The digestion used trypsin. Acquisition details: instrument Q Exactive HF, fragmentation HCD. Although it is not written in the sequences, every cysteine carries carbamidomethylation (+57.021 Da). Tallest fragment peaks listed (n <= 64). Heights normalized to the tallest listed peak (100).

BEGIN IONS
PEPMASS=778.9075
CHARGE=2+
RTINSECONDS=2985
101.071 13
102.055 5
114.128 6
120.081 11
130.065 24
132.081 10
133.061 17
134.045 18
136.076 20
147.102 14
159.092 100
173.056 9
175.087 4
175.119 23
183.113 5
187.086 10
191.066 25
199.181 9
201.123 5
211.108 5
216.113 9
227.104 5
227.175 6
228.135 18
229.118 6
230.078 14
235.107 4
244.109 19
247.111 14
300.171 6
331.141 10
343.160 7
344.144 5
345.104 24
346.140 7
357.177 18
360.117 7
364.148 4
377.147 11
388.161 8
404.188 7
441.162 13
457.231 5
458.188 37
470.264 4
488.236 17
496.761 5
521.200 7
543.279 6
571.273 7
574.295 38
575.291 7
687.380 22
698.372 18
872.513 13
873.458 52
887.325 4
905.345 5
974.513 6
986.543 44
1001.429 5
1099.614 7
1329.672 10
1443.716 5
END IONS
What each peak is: [(175.119, "y1"), (404.188, "y3"), (574.295, "y5"), (687.380, "y6"), (873.458, "y7"), (986.543, "y8"), (1329.672, "y11"), (1443.716, "y12"), (228.135, "b2"), (343.160, "b3"), (458.188, "b4"), (571.273, "b5"), (211.108, "b2-NH3"), (441.162, "b4-NH3"), (543.279, "a5"), (199.181, "internal II-CO"), (201.123, "internal DI-CO"), (227.175, "internal II"), (229.118, "internal DI"), (230.078, "internal ND"), (300.171, "internal IW"), (344.144, "internal DDI"), (345.104, "internal NDD"), (457.231, "internal DDII"), (159.092, "Imm-W")]
Match: INDDIIWIGINDR (confidence 99%)
Molecular formula: C69H109N19O22; Calculated mass: 1555.7995 Da; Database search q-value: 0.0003; Precursor neutral mass: 1555.800 Da; Residues whose order the peaks leave open: G9-I10, N11-D12